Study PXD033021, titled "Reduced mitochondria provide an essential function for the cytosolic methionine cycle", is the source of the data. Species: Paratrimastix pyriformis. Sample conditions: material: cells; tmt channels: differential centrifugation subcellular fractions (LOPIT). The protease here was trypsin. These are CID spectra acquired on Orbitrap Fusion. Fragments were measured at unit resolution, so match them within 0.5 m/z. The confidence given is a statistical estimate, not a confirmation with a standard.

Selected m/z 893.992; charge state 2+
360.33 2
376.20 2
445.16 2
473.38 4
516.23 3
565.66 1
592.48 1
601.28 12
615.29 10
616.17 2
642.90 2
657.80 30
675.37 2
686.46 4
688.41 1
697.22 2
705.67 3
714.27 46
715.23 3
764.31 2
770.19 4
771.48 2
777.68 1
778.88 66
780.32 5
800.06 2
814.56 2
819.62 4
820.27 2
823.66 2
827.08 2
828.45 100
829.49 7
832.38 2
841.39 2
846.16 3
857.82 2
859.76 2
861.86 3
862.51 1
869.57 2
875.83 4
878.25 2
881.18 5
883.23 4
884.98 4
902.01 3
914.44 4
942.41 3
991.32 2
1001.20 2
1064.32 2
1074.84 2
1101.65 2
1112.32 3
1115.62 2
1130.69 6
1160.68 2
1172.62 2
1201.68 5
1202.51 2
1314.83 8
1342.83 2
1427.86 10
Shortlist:
#1 (+229.16)-SQAVANNSEALIEVL - very high, 99%
Modifications: a TMT 6/10/11-plex tag on the N-terminus
Chemical formula: C74[13C]4H132N19[15N]O27
Matched intensity: 22%
Protein: Uncharacterized protein (PAPYR_10154, A0ABQ8U6N1)
Taxon: Paratrimastix pyriformis
Precursor neutral mass: 1785.969 Da
Specificity: one end was not made by the enzyme
Residues whose order the peaks leave open: S1-A3, S8-E9, E13-L15
Fragment assignments: 657.80 y6, 615.29 b4, 1427.86 b12, 1314.83 b11, 1130.69 b9, 1201.68 b10, 914.44 b7, 884.98 precursor-H2O++, 473.38 y4, 686.46 b5, 516.23 b3, 360.33 y3, 1172.62 y11, 1202.51 b10 13C, 616.17 b4 13C